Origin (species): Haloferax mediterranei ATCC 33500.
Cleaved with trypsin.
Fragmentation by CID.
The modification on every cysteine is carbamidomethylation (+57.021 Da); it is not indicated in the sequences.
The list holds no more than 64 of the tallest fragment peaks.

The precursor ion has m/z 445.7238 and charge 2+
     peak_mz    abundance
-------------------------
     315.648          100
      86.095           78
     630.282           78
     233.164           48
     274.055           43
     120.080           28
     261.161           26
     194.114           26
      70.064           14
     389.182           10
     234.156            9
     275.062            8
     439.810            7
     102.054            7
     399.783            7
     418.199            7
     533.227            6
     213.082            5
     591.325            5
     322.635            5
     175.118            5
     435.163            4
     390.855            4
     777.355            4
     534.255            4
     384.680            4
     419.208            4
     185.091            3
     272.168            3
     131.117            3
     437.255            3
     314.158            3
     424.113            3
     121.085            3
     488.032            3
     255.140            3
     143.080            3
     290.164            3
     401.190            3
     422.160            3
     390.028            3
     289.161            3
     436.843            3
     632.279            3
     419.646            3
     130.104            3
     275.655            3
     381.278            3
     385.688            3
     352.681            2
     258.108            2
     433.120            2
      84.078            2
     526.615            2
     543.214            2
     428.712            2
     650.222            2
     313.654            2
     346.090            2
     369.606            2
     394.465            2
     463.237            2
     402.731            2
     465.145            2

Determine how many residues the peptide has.
8 residues in total.

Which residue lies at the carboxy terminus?
Arginine, R.

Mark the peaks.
[(315.648, "y6^2+"), (86.095, "imm. L/I"), (630.282, "y6"), (233.164, "a2"), (120.080, "imm. F"), (261.161, "b2"), (70.064, "imm. P"), (389.182, "y7^2+"), (102.054, "imm. E"), (418.199, "y4"), (533.227, "y5"), (175.118, "y1"), (777.355, "y7"), (121.085, "imm. F isotope"), (289.161, "y3")]

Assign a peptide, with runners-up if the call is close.
IFPDEGGR
Confidence: 99%
Not ruled out: none close

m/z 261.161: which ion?
That peak, m/z 261.161, is b2: the first 2 residues (IF), charge 1+.

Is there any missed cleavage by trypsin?
Count: 0.